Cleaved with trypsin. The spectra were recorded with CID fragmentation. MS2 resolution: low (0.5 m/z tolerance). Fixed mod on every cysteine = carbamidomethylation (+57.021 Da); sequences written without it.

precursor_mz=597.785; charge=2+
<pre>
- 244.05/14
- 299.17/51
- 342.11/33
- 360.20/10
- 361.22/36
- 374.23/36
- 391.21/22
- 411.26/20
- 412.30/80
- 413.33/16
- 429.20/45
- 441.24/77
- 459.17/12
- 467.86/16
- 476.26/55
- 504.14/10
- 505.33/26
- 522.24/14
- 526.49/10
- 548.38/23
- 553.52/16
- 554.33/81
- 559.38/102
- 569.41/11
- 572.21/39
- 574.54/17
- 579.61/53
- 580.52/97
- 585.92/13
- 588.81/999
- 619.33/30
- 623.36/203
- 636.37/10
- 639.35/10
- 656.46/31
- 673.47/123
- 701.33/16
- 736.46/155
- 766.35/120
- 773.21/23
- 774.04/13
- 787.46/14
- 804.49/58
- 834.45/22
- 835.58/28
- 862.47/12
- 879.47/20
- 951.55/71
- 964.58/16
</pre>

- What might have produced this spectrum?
  QDFMNFLNR[Label:13C(6)15N(4)]
Estimated confidence: 0.99
Alternative assignments: nothing close

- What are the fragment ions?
  - y2, 299.17
- y3, 412.30
- y4, 559.38
- y5, 673.47
- y6, 804.49
- y7, 951.55
- y7++, 476.26
- b3, 391.21
- b4, 522.24
- y5-NH3, 656.46
- b3-NH3, 374.23
- b4-NH3, 505.33
- b5-NH3, 619.33
- b6-NH3, 766.35
- p-H2O++, 588.81
- y3 isotope, 413.33

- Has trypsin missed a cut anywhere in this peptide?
  No.

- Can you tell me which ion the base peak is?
  The peak at m/z 588.81 comes from p-H2O++, that is, the whole peptide after loss of water.